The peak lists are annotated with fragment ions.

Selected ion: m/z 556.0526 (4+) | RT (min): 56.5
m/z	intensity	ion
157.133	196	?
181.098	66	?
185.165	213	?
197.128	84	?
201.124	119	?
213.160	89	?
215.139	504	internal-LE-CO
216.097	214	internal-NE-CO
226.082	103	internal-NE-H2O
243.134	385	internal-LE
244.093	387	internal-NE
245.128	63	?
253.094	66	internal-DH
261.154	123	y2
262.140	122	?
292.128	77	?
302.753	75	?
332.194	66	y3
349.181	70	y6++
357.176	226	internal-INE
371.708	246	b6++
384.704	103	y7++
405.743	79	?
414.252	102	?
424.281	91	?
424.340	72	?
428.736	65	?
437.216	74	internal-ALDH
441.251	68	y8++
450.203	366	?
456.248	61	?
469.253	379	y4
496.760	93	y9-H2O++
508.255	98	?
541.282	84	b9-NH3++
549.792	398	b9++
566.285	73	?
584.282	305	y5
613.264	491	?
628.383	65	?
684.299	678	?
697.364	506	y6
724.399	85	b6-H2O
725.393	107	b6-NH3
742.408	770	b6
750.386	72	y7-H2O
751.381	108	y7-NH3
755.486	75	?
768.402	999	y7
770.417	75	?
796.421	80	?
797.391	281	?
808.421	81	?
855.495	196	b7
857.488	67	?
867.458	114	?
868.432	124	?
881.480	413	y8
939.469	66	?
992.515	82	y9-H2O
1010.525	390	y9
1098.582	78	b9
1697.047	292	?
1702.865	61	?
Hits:
* KK[+57.0215]LEADINELEIALDHANK [35%]
* K[+57.0215]KLEADINELEIALDHANK [30%]
* none of these [35%]

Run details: Sample origin: Drosophila melanogaster. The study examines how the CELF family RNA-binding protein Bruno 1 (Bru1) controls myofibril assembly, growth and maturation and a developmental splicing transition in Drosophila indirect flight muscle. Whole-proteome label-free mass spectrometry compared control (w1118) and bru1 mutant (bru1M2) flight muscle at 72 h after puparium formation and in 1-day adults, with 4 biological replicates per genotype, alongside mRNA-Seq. Experimental condition: material: flight muscle. Peptides were produced with trypsin as the protease. MS/MS on Q Exactive HF, fragmentation by HCD.